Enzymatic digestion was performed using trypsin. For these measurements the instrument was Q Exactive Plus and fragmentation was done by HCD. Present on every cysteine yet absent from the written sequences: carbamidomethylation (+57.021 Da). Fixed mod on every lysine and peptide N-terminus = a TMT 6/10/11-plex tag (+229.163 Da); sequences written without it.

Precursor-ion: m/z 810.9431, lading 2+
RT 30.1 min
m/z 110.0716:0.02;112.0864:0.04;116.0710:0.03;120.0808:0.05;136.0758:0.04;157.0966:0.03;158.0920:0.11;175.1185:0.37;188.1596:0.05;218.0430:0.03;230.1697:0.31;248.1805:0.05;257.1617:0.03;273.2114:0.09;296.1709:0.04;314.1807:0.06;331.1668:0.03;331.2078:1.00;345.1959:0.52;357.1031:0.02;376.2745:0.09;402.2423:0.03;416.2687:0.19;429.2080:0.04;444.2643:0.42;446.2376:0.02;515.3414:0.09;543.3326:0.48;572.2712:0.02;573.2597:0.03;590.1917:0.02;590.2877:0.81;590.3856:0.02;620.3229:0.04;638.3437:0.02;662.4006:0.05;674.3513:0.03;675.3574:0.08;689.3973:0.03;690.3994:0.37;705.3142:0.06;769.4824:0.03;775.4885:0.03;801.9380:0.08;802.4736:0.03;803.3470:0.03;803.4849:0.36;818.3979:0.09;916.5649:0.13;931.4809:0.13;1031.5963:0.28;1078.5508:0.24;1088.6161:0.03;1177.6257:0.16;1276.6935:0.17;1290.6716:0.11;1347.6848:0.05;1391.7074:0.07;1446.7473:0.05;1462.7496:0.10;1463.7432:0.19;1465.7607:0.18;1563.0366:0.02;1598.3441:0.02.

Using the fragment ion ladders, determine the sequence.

The precursor at m/z 810.9431 with charge 2+ has a neutral mass of 1619.872 Da.

For the y series, read from the C-terminus and start from water plus a proton (19.018):
y1 175.1185: +156.1007 = R
y? 331.2078: +156.0893 = a gap that may be R, or G + V (this step gives no order)
y? 446.2376: +115.0298 = D
y? 590.2877: +144.0501 = a gap that may be G + S (this step gives no order)
y? 705.3142: +115.0265 = D
y? 818.3979: +113.0837 = L/I
y? 931.4809: +113.0830 = L/I
y? 1078.5508: +147.0699 = F
y? 1177.6257: +99.0749 = V
y? 1276.6935: +99.0678 = V
Mass difference, last y ion to MH+: 344.19 = D with the terminal +229.16

Beginning at a proton (1.007), read the b ions from the N-terminus:
b1 345.1959: +344.1886 = D with the terminal +229.16
b2 444.2643: +99.0684 = V
b3 543.3326: +99.0683 = V
b4 690.3994: +147.0668 = F
b5 803.4849: +113.0855 = L/I
b6 916.5649: +113.0800 = L/I
b7 1031.5963: +115.0314 = D
b8 1088.6161: +57.0198 = G
b10 1290.6716: +202.0555 = a gap that may be D + S (this step gives no order)
b11 1347.6848: +57.0132 = G
(MH+ - H2O) less the final b ion: 255.18 = a gap that may be R + V (this step gives no order)

Between the cleavages of b 1088.6161 and y 446.2376, by the precursor mass: 87.03 = S
Between the cleavages of b 1347.6848 and y 175.1185, by the precursor mass: 99.08 = V

The peptide in the match is DVVFLIDGSDGVR, at 1619.872 Da by calculation. The steps do not tell L from I, so the letters chosen there are not shown by the ladders.

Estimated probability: 99%
Assignments:
y(1): 175.1185
y(3): 331.2078
y(4): 446.2376
y(6): 590.2877
y(7): 705.3142
y(8): 818.3979
y(9): 931.4809
y(10): 1078.5508
y(11): 1177.6257
y(12): 1276.6935
b(1): 345.1959
b(2): 444.2643
b(3): 543.3326
b(4): 690.3994
b(5): 803.4849
b(6): 916.5649
b(7): 1031.5963
b(8): 1088.6161
b(10): 1290.6716
b(11): 1347.6848
y(1)-NH3: 158.0920
y(2)-NH3: 257.1617
y(3)-NH3: 314.1807
y(4)-NH3: 429.2080
y(6)-H2O: 572.2712
y(6)-NH3: 573.2597
a(2): 416.2687
a(3): 515.3414
a(4): 662.4006
a(5): 775.4885
precursor-H2O²⁺: 801.9380
internal GV: 157.0966
immonium R-NH3: 112.0864
immonium F: 120.0808
cleaved tag: 230.1697